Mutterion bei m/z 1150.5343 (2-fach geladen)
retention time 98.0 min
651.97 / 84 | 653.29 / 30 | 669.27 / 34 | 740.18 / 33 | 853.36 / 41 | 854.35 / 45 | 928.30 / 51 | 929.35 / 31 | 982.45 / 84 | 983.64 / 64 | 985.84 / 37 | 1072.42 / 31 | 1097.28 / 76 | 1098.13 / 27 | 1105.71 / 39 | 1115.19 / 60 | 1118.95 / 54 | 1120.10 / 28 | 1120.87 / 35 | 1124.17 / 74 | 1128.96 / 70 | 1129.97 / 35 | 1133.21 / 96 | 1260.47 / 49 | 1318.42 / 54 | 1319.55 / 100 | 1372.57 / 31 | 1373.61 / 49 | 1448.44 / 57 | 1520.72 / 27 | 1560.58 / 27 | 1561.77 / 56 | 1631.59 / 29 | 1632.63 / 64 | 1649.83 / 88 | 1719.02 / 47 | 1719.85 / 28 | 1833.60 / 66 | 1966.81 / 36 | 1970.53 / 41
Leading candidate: [+229.1629]-THNSALEYNIFEGMEC[+57.0215]R
Match probability: 99%
Mods: a TMT 6/10/11-plex tag on the N-terminus and carbamidomethylation on C16 | Calculated monoisotopic mass: 2299.0564 Da | Share of listed intensity explained: 26% | Backbone bonds with an ion: 6 of 16 | Protein match: Dihydropyrimidinase-related protein 2 (Dpysl2, O08553) | Organism: Mus musculus | Neutral mass: 2299.054 Da | Order not fixed by the main ion series: H2-S4, Y8-I10, F11-R17
Labelled peaks: b4 at 669.27, b5 at 740.18, b6 at 853.36, y7 at 928.30, y7 M+1 at 929.35, b7 at 982.45, b7 M+1 at 983.64, y16^2+ at 985.84, y10 at 1318.42, b10 at 1372.57, y12 at 1560.58, y13 at 1631.59

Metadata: Organism(s): Mus musculus. Sample details: strain: C57BL/6J background; material: hippocampus; time: postnatal day 20; extract: total proteome (phospho-enrichment flow-through), high-pH reversed-phase fraction; tmt mix: 5 control and 5 Ndr1/2 double knockout hippocampi; fraction: high-pH fraction 4. For digestion, trypsin was used. Instrument: Orbitrap Eclipse, CID. Fragment tolerance: 0.5 m/z.